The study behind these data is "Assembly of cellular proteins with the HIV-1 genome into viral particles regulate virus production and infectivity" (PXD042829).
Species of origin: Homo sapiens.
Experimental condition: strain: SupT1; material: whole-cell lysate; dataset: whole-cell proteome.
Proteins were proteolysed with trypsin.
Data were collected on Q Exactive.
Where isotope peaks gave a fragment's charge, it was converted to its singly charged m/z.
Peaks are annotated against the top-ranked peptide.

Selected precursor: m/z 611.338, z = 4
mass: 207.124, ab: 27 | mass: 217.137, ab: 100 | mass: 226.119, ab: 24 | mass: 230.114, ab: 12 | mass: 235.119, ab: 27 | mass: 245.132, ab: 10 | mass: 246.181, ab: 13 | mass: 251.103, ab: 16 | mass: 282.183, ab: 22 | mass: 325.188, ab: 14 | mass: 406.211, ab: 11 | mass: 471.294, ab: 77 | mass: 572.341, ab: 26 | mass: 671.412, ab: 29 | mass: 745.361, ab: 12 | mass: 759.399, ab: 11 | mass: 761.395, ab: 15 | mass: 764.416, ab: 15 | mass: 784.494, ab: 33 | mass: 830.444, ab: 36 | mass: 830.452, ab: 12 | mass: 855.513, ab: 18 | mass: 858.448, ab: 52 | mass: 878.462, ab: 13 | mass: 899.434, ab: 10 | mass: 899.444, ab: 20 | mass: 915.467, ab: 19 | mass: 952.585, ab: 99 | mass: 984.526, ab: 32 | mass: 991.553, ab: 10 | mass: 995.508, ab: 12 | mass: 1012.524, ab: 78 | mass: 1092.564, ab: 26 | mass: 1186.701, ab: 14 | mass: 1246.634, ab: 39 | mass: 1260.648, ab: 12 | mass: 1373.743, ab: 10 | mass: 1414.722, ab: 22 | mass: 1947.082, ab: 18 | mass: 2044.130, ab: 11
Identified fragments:
* 217.137 = a2
* 952.585 = y9
* 471.294 = y4
* 784.494 = y7
* 671.412 = y6
* 235.119 = int(PH)
* 207.124 = int(PH-CO)
* 572.341 = y5
* 226.119 = int(PQ)
* 282.183 = int(PAI)
* 1947.082 = y19
* 325.188 = int(PQV)
* 1186.701 = y11
* 246.181 = y2
* 406.211 = int(PGPPG)
* 2044.130 = y20
* 245.132 = b2
Call: MIPGPPGPHTTGIPHPAIVTPQVK (90%)
Chemical formula: C112H180N30O29S | Calculated mass: 2441.3253 Da | Bond coverage: 10 of 23 | Protein: Lymphoid enhancer-binding factor 1 (LEF1, Q9UJU2) | Protein's organism: Homo sapiens | Neutral mass: 2441.323 Da | Stretches of unproven order: M1-I2, P3-G4, P6-I13, P14-H15, P16-A17, P21-Q22, V23-K24